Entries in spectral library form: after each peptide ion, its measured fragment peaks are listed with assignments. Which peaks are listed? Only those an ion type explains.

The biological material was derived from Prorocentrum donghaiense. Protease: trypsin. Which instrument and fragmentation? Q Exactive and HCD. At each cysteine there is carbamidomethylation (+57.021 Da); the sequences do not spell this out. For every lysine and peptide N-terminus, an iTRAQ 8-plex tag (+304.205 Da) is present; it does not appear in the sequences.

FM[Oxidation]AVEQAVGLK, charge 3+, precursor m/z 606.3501
101.071:225 imm. Q;
102.055:151 imm. E;
104.053:102 imm. M;
305.208:244 whole tag;
451.314:1000 y1;
452.269:278 b1;
564.402:189 y2;
599.312:342 b2;
621.418:610 y3;
642.352:80 a3;
670.348:593 b3;
720.483:159 y4;
769.419:388 b4;
834.456:97 b5-CH4SO;
898.455:258 b5;
1026.518:141 b6;
1097.559:128 b7
How sure: 99%